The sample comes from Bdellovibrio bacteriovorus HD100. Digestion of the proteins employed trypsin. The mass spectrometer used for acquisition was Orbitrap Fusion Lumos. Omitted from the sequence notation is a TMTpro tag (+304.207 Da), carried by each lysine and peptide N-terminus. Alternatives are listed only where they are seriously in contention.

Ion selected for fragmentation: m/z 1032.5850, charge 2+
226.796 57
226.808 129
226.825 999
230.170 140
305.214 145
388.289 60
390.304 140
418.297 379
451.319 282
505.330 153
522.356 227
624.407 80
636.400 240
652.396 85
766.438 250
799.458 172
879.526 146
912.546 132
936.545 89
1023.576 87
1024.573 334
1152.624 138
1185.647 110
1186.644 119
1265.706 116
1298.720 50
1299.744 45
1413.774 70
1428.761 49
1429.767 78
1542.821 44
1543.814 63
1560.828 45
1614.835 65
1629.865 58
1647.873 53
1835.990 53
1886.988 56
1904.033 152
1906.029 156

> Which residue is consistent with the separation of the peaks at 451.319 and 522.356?
The two peaks differ by 71.037; this matches alanine (A), residue mass 71.037.

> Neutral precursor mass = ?
A neutral mass of 2063.155 Da follows from (m/z − 1.00728) × 2.

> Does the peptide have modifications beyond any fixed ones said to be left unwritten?
No, nothing to report.

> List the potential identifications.
#1 LSFNLGSELYNAK [very high]

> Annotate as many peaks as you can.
{"451.319": "y1", "522.356": "y2", "636.400": "y3", "799.458": "y4", "912.546": "y5", "1185.647": "y8", "1298.720": "y9", "418.297": "b1", "505.330": "b2", "652.396": "b3", "766.438": "b4", "879.526": "b5", "936.545": "b6", "1023.576": "b7", "1152.624": "b8", "1265.706": "b9", "1428.761": "b10", "1542.821": "b11", "1024.573": "y6-17", "1629.865": "y12-17", "390.304": "a1", "624.407": "a3", "305.214": "intact tag", "1186.644": "y8 13C", "1429.767": "b10 13C", "1543.814": "b11 13C"}

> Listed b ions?
b1, b2, b3, b4, b5, b6, b7, b8, b9, b10 and b11.